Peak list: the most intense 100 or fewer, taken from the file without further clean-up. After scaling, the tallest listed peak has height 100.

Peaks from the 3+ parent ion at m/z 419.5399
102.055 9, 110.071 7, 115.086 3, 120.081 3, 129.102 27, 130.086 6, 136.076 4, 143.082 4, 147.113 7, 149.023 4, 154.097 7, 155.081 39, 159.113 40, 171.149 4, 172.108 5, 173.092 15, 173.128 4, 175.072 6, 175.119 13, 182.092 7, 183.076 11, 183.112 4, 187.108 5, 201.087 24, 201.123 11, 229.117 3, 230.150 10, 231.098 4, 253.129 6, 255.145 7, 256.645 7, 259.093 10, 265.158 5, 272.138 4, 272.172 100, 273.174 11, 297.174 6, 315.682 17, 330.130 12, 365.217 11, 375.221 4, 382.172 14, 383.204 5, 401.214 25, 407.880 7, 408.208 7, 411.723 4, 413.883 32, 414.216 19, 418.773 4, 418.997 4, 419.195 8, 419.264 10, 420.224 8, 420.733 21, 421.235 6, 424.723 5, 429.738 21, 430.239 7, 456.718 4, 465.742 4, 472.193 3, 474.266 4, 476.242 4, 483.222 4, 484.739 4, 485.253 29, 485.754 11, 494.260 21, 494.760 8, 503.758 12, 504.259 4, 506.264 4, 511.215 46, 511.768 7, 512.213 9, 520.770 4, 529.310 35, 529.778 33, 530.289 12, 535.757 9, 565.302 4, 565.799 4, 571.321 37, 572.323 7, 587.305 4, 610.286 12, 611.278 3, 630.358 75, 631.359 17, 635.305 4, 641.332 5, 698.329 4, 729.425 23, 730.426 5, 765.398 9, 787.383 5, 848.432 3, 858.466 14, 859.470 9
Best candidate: SVSAM[+15.9949]GHPAVER
Estimated confidence: good
Could also be: none close
Theoretical neutral mass: 1255.5979 Da | Bond coverage: 6 of 11 | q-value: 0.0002 | Order taken from the database: S1-V2, S3-A4, G6-H7, A9-E11
Assigned peaks: imm E 102.055; imm H 110.071; a2 159.113; y1 175.119; b2 187.108; y7²⁺ 383.204; y8-CH4SO²⁺ 424.723; y8²⁺ 456.718; y4 474.266; y10-CH4SO²⁺ 503.758; y10-CH4SO²⁺ M+1 504.259; y10²⁺ 535.757; y5 571.321; y5 M+1 572.323; y7 765.398; y8-CH4SO 848.432
Apparently also in the isolation window: QAAEEVTKEPR (3+, m/z 419.89): y2 272.172; y3 401.214; y4 529.310; y5 630.358; y6 729.425; y7 858.466

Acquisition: Sample details: organism: Saccharomyces cerevisiae. Digestion enzyme: trypsin. The method of fragmentation was HCD.